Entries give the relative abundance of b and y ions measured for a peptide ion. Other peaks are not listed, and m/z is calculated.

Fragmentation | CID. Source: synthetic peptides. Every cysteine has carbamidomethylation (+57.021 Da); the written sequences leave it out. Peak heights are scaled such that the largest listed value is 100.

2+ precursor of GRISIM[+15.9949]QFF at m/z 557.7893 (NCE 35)
166.086:3 "y1",
214.130:1 "b2",
264.169:1 "b5^2",
313.155:10 "y2",
327.214:1 "b3",
337.686:1 "b6^2",
401.716:5 "b7^2",
414.246:2 "b4",
441.213:5 "y3",
475.250:100 "b8^2",
527.330:13 "b5",
529.279:1 "y8^2",
588.249:8 "y4",
674.365:14 "b6",
701.333:1 "y5",
788.365:1 "y6",
802.424:17 "b7",
901.449:3 "y7",
949.492:12 "b8",
1057.550:1 "y8"

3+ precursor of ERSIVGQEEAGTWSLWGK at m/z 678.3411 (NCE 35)
195.610:1 "y3^2",
204.134:17 "y2",
243.637:6 "b4^2",
252.152:5 "y4^2",
286.151:8 "b2",
373.183:8 "b3",
385.711:14 "b7^2",
390.214:52 "y3",
439.232:11 "y7^2",
450.233:36 "b8^2",
486.267:21 "b4",
503.261:47 "y9^2",
503.298:47 "y4",
514.754:60 "b9^2",
550.273:95 "b10^2",
567.783:17 "y10^2",
578.783:26 "b11^2",
585.336:72 "b5",
590.330:80 "y5",
629.307:100 "b12^2",
632.304:29 "y11^2",
642.357:42 "b6",
696.333:7 "y12^2",
722.347:27 "b13^2",
724.844:29 "y13^2",
765.863:28 "b14^2",
770.416:32 "b7",
774.378:21 "y14^2",
776.409:55 "y6",
830.920:58 "y15^2",
874.436:10 "y16^2",
877.457:40 "y7",
899.458:18 "b8",
915.444:97 "b16^2",
934.478:89 "y8",
943.955:38 "b17^2",
952.487:6 "y17^2",
1005.515:27 "y9",
1028.501:10 "b9",
1099.538:6 "b10",
1156.559:7 "b11",
1257.607:4 "b12",
1263.600:2 "y11",
1547.749:1 "y14"

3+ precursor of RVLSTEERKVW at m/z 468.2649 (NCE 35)
185.134:1 "b3^2",
205.097:33 "y1",
256.177:2 "b2",
279.174:1 "b5^2",
294.684:22 "y4^2",
304.166:9 "y2",
359.206:92 "y5^2",
369.261:8 "b3",
423.727:6 "y6^2",
432.261:3 "y3",
456.293:26 "b4",
474.251:1 "y7^2",
486.267:10 "b8^2",
517.767:3 "y8^2",
550.315:85 "b9^2",
557.341:9 "b5",
574.309:5 "y9^2",
588.362:2 "y4",
599.849:100 "b10^2",
623.843:5 "y10^2",
686.383:55 "b6",
717.404:7 "y5",
815.426:9 "b7",
846.447:3 "y6",
947.495:1 "y7",
971.527:1 "b8",
1034.526:1 "y8",
1147.611:1 "y9"

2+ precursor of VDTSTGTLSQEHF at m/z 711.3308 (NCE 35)
215.103:3 "b2",
303.145:6 "y2",
316.150:9 "b3",
380.685:1 "y6^2",
403.182:3 "b4",
431.209:1 "y7^2",
432.188:9 "y3",
504.230:11 "b5",
510.243:3 "y9^2",
553.759:1 "y10^2",
560.246:27 "y4",
561.251:11 "b6",
604.283:40 "y11^2",
628.791:22 "b12^2",
647.278:100 "y5",
661.797:8 "y12^2",
662.299:17 "b7",
760.362:43 "y6",
775.383:24 "b8",
861.410:28 "y7",
862.415:21 "b9",
918.432:82 "y8",
990.474:7 "b10",
1019.479:41 "y9",
1106.511:21 "y10",
1119.516:5 "b11",
1207.559:10 "y11",
1322.586:1 "y12"

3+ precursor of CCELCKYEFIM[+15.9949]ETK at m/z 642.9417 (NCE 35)
189.105:1 "y3^2",
248.160:20 "y2",
319.165:3 "y5^2",
321.069:15 "b2",
377.203:5 "y3",
392.699:8 "y6^2",
426.164:3 "b6^2",
450.111:24 "b3",
457.220:3 "y7^2",
507.696:19 "b7^2",
524.238:35 "y4",
538.752:12 "y8^2",
563.195:32 "b4",
572.217:40 "b8^2",
602.800:26 "y9^2",
637.323:57 "y5",
682.815:48 "y10^2",
702.293:9 "b10^2",
723.226:20 "b5",
739.357:49 "y11^2",
775.811:6 "b11^2",
784.391:100 "y6",
803.878:94 "y12^2",
840.332:16 "b12^2",
851.321:17 "b6",
883.894:20 "y13^2",
890.856:9 "b13^2",
913.434:48 "y7",
1014.384:6 "b7",
1076.497:20 "y8",
1143.427:10 "b8",
1204.592:1 "y9",
1290.495:4 "b9",
1364.622:1 "y10",
1403.579:2 "b10"

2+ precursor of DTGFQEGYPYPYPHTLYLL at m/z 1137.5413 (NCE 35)
408.249:1 "y3",
421.172:1 "b4",
521.333:1 "y4",
549.230:2 "b5",
622.381:1 "y5",
640.340:1 "y10^2",
678.273:5 "b6",
735.294:4 "b7",
759.440:1 "y6",
770.398:1 "y12^2",
856.493:25 "y7",
863.430:6 "y14^2",
898.358:35 "b8",
927.459:6 "y15^2",
933.920:5 "b16^2",
995.411:2 "b9",
1015.452:29 "b17^2",
1019.556:2 "y8",
1071.994:47 "b18^2",
1080.028:2 "y18^2",
1116.609:43 "y9",
1158.474:10 "b10",
1255.527:1 "b11",
1279.672:4 "y10",
1376.725:100 "y11",
1418.590:14 "b12",
1515.643:1 "b13",
1539.788:7 "y12",
1596.810:14 "y13",
1652.702:1 "b14",
1725.852:6 "y14",
1753.749:1 "b15",
1853.911:1 "y15",
1866.833:3 "b16"

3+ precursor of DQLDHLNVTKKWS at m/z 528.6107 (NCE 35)
244.093:15 "b2",
274.663:1 "y4^2",
292.129:3 "y2",
305.135:1 "b5^2",
325.187:3 "y5^2",
357.177:2 "b3",
374.721:2 "y6^2",
418.698:1 "b7^2",
420.224:3 "y3",
431.743:2 "y7^2",
468.233:2 "b8^2",
472.204:9 "b4",
488.285:8 "y8^2",
548.319:4 "y4",
556.814:19 "y9^2",
582.804:1 "b10^2",
609.263:3 "b5",
614.328:36 "y10^2",
646.852:4 "b11^2",
649.367:8 "y5",
670.870:100 "y11^2",
722.347:1 "b6",
739.891:8 "b12^2",
748.435:3 "y6",
836.390:3 "b7",
862.478:1 "y7",
935.458:1 "b8",
975.562:1 "y8",
1036.506:1 "b9",
1112.621:1 "y9",
1164.601:1 "b10"

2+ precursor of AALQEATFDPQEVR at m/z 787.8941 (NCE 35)
256.166:2 "b3",
274.187:4 "y2",
384.224:4 "b4",
403.230:5 "y3",
496.246:2 "y8^2",
513.267:12 "b5",
531.289:2 "y4",
584.304:18 "b6",
596.286:1 "y10^2",
628.341:68 "y5",
660.315:13 "y11^2",
685.352:18 "b7",
716.857:16 "y12^2",
743.368:100 "y6",
752.376:1 "y13^2",
832.420:37 "b8",
890.437:51 "y7",
947.447:39 "b9",
991.484:55 "y8",
1044.500:4 "b10",
1062.521:39 "y9",
1172.558:4 "b11",
1191.564:22 "y10",
1301.601:10 "b12",
1319.623:3 "y11",
1400.669:16 "b13",
1432.707:1 "y12"

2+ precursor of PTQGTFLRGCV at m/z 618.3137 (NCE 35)
199.108:11 "b2",
278.117:4 "y2",
327.166:15 "b3",
335.138:6 "y3",
376.200:3 "y6^2",
384.188:7 "b4",
426.723:3 "y7^2",
451.248:9 "b8^2",
455.234:4 "y8^2",
479.759:6 "b9^2",
485.235:10 "b5",
491.239:41 "y4",
519.263:27 "y9^2",
559.774:35 "b10^2",
569.787:26 "y10^2",
604.324:63 "y5",
632.304:5 "b6",
745.388:9 "b7",
751.392:65 "y6",
852.440:33 "y7",
901.489:27 "b8",
909.461:100 "y8",
958.510:8 "b9",
1037.520:65 "y9",
1118.541:1 "b10",
1138.567:20 "y10"